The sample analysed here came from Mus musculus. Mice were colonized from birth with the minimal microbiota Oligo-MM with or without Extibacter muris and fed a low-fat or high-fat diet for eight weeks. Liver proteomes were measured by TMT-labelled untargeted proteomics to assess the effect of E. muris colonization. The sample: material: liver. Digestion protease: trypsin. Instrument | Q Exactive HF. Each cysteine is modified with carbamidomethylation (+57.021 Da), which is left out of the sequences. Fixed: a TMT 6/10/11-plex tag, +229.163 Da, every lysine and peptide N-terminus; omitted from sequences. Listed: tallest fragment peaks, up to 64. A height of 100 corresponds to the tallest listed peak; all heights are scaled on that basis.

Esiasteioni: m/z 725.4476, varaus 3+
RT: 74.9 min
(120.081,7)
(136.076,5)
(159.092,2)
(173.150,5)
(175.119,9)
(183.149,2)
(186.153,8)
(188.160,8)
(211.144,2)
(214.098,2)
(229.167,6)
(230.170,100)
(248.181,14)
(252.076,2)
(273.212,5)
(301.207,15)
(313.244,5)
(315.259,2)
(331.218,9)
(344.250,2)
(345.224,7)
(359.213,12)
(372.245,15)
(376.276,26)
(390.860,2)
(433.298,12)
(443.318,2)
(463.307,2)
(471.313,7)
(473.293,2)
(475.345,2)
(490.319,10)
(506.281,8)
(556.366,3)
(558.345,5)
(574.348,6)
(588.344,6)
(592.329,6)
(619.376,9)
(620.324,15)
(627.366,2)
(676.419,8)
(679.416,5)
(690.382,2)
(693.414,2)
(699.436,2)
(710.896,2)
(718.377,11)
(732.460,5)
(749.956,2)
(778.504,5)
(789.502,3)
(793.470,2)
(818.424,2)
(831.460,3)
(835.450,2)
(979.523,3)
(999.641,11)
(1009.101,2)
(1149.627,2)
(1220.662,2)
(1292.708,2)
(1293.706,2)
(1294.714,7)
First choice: EFNPTKPLLSVNK - 0.90
Mods: only the fixed ones; Theoretical neutral mass: 2173.3079 Da; Precursor mass error: +6.0 ppm; Explained intensity: 52%; Cleavages seen: 10 of 12; Measured neutral mass: 2173.321 Da
Ion assignments: intact tag = 230.17 | y1 = 376.28 | b3 = 620.32 | b1 = 359.21 | y7 = 999.64 | y2 = 490.32 | a1 = 331.22 | y4 = 676.42 | b2 = 506.28 | immonium F = 120.08 | b6^2+ = 588.34 | a3 = 592.33 | int. PTK = 556.37 | y5 = 789.50 | b5 = 818.42 | b9^2+ = 749.96 | b8^2+ = 693.41 | b10^2+ = 793.47 | y2-17 = 473.29